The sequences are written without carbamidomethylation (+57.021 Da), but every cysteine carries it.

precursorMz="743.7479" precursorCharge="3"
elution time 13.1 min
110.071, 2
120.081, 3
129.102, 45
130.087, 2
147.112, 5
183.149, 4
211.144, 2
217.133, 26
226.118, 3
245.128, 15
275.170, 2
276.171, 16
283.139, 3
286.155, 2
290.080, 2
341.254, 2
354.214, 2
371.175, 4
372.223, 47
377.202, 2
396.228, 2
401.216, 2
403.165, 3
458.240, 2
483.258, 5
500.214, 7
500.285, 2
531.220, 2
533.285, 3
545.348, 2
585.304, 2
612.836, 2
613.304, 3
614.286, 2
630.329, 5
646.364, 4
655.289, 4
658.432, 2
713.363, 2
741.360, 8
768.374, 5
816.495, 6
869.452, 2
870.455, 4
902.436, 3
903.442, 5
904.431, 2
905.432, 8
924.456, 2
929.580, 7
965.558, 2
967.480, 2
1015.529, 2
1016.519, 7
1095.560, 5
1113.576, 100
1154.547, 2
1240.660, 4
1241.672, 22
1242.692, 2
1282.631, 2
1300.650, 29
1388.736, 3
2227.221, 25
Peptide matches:
1) KLVGFISAIPANIHIYDTEK (0.99)
Modifications: none | Theoretical neutral mass: 2228.2205 Da | Bonds covered: 10 of 19 | Observed mass: 2228.222 Da
Identified fragments:
110.071: imm H
120.081: imm F
129.102: y_1-H2O
130.087: y_1-NH3
147.112: y_1
341.254: b_3
377.202: y_3
545.348: b_5
630.329: y_17 3+
655.289: y_5
658.432: b_6
768.374: y_6
816.495: b_8
905.432: y_7
929.580: b_9
1282.631: y_11-H2O
1300.650: y_11

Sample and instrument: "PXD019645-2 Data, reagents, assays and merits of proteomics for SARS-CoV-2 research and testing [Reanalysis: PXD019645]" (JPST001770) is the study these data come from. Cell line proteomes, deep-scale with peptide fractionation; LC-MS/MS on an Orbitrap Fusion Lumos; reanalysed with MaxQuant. Protein digestion was performed with trypsin. The mass spectrometer used for acquisition was Orbitrap Fusion Lumos.